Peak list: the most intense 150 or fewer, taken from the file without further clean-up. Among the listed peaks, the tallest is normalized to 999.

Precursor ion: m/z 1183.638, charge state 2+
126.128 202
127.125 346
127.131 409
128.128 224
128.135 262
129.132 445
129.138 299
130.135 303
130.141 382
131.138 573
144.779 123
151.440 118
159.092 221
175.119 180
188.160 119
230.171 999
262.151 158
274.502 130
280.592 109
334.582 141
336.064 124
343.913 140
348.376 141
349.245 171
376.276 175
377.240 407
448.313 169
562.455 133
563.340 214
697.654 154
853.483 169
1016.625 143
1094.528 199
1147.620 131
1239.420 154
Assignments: 126.128 reporter ion, 127.125 reporter ion, 127.131 reporter ion, 128.128 reporter ion, 128.135 reporter ion, 129.132 reporter ion, 129.138 reporter ion, 130.135 reporter ion, 130.141 reporter ion, 131.138 reporter ion, 159.092 imm. W, 175.119 y1, 230.171 cleaved tag, 262.151 y2, 349.245 a1, 377.240 b1, 448.313 a2, 563.340 b3, 1094.528 y9
Peptide matches:
1) (tmt)-FVSPLTLVADEGWFIAESR: 90%
PTMs: a TMT 6/10/11-plex tag on the N-terminus
Chemical formula: C108[13C]4H169N24[15N]O31
Share of listed intensity explained: 74%
Cleavages seen: 5 of 18
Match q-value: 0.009
Protein: Glycerophosphocholine cholinephosphodiesterase ENPP6 (Enpp6, Q8BGN3)
Location: 315-333
Taxon: Mus musculus
Neutral mass: 2365.261 Da
Order taken from the database: V2-S3, P4-D10, E11-E17

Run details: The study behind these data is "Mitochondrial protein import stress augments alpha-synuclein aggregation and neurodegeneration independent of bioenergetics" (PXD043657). Taxon: Mus musculus. Recorded for this sample: material: spinal cord, Triton X-100 insoluble fraction; extract: 0.5% Triton X-100 insoluble fraction. Digest: trypsin. MS instrument: Orbitrap Fusion Lumos.